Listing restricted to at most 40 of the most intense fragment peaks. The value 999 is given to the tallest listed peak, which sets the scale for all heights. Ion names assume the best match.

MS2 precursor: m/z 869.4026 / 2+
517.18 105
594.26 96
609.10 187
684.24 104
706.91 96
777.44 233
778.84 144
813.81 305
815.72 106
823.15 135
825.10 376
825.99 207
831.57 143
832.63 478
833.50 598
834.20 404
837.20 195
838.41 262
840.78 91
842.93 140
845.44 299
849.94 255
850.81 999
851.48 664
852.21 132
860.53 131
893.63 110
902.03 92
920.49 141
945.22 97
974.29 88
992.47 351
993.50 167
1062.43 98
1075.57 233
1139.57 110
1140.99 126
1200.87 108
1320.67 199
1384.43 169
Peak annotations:
y_8	777.44
y_11 +GSA	992.47
y_12 +M(+15.99)	1139.57
y_17(2+)	834.20
b_12	1075.57
y_17-H2O(2+)	825.10
precursor-H2O(2+)	860.53
y_11 13C	993.50
Possible sequences:
1. APSVDEM(+15.99)GSAGGTTSNLK (confidence 90%)
PTMs: oxidation on M7
Calculated mass: 1736.7887 Da
Precursor error: +1.1 ppm
Bond coverage: 5 of 17
Protein match: Caffeoyl-CoA O-methyltransferase (KP509_16G046300, A0A8T2SZZ0)
Protein positions: 2-19
Organism: Ceratopteris richardii
Neutral mass: 1736.791 Da
Order not fixed by the main ion series: P2-E6, G8-A10, T13-K18

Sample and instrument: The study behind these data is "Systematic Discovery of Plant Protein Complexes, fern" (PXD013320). The sample was sourced from Ceratopteris richardii. Conditions of this sample: run type: fraction series; material: frond extract; extract: native extract, size exclusion chromatography. Peptides were generated by digestion with trypsin. Data were collected on Orbitrap Fusion. Low-resolution MS/MS; allow 0.5 m/z on fragment masses.